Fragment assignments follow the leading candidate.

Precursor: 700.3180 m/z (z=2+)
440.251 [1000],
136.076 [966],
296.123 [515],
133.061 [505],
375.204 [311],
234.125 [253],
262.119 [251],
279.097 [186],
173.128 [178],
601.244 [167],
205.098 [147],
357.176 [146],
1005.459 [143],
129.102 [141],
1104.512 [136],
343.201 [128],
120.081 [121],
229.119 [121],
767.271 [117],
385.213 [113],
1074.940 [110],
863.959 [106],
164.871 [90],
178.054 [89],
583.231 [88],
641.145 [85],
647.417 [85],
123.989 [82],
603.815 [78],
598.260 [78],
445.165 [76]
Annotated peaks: 133.06 y1 +N, 296.12 y2 +Y, 262.12 b2 +NF, 375.20 b3 +I, 1005.46 b8, 1104.51 b9 +V, 279.10 y2-NH3, 234.13 a2, 229.12 internal-LD, 357.18 internal-LDQ, 120.08 imm F, 136.08 imm Y
Candidates, best first:
#1 NFILDQC[Carbamidomethyl]NVYN, probability 0.99
Modified residues: carbamidomethylation on C7
Formula: C61H90N16O20S
Monoisotopic mass: 1398.6238 Da
Precursor error: -1.7 ppm
Matched intensity: 55%
Bond coverage: 5 of 10
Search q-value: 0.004
Protein: Heterogeneous nuclear ribonucleoprotein U-like protein 2 (HNRNPUL2, Q1KMD3)
Residues the ladder does not order: N1-F2, L4-N8

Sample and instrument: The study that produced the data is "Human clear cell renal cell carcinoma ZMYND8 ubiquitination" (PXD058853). The analysed material came from Homo sapiens. Experimental condition: strain: HEK293T; material: cell lysate immunoprecipitate; genotype: overexpression of tagged ZMYND8, ubiquitin and SPOP. The protein sample was treated with trypsin for digestion. Data were collected on LTQ Orbitrap Elite. The software merged each recognised isotope cluster into one peak at charge 1.